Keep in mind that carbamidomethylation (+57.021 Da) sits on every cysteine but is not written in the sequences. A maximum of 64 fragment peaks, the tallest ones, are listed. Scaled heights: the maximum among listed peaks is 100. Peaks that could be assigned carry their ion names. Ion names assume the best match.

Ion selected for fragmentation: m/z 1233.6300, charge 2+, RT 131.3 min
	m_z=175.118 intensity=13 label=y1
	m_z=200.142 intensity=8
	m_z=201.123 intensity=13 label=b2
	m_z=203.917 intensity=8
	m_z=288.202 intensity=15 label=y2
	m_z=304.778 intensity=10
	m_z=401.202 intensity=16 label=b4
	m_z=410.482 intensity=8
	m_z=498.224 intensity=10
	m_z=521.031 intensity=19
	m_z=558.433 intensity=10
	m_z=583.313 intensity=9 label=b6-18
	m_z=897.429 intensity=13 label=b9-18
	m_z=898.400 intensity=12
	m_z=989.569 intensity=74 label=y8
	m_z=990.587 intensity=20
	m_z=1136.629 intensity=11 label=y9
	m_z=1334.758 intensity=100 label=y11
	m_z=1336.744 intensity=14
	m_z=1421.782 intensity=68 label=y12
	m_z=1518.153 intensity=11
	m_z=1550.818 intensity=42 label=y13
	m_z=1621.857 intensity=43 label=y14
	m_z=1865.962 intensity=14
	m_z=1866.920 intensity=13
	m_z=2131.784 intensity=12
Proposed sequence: SLAESLDQAESPTFPYLNTLLR isolated at M+1
Probability: 0.90
Lower-ranked matches: none in contention
PTMs: none; Elemental formula: C110H173N27O37; Calculated mass: 2464.2486 Da; Cleavages seen: 10 of 21; Source protein: Exosome complex exonuclease RRP44 (DIS3, Q9Y2L1); Position in protein: 720-741; Protein's organism: Homo sapiens; Measured neutral mass: 2465.245 Da (M+1 peak)

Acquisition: Sample origin: Homo sapiens. The erythroleukemia cell lines K562 and UT7 were analysed alongside, and each sample was split into SCX fractions. The proteins were cleaved with trypsin. Which fragmentation method? HCD.